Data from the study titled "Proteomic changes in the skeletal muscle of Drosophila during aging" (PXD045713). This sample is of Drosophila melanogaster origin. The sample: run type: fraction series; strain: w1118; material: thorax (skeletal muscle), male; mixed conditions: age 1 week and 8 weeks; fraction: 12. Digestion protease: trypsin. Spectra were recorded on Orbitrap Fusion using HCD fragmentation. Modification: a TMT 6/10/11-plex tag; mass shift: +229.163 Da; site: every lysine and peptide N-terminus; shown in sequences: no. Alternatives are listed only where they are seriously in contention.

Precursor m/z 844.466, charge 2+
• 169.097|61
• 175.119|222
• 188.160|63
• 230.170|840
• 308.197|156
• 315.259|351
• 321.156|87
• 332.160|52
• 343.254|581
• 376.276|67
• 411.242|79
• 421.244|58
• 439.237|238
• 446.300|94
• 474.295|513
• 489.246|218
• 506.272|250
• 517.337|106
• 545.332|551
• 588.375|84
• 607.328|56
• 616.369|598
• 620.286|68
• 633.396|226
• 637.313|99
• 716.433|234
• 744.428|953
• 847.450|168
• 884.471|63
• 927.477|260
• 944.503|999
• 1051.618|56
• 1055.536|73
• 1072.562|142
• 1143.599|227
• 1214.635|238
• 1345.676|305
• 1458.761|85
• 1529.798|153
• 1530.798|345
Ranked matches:
#1 LMAAQPPIMPAYR (99%)
Modified residues: only the fixed ones | Formula: C74[13C]4H127N18[15N]O18S2 | Matched intensity: 89% | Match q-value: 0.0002 | Organism: Drosophila melanogaster | Measured neutral mass: 1686.917 Da
Peak labels: y1 +R (175.12), y4 +PAY (506.27), y5 +M (637.31), y7 +PI (847.45), y8 +P (944.50), y9 +Q (1072.56), y10 +A (1143.60), y11 +A (1214.64), y12 +M (1345.68), b1 +L (343.25), b2 +M (474.30), b3 +A (545.33), b4 +A (616.37), b5 +Q (744.43), b8 +PPI (1051.62), y2-NH3 (321.16), y4-NH3 (489.25), y5-NH3 (620.29), y8-NH3 (927.48), y9-NH3 (1055.54), a1 (315.26), a2 (446.30), a3 (517.34), a4 (588.38), a5 (716.43), internal-PA (169.10), internal-PPI (308.20), internal-PAY (332.16), internal-PPIM (439.24), internal-PPIMPA (607.33), cleaved tag (230.17)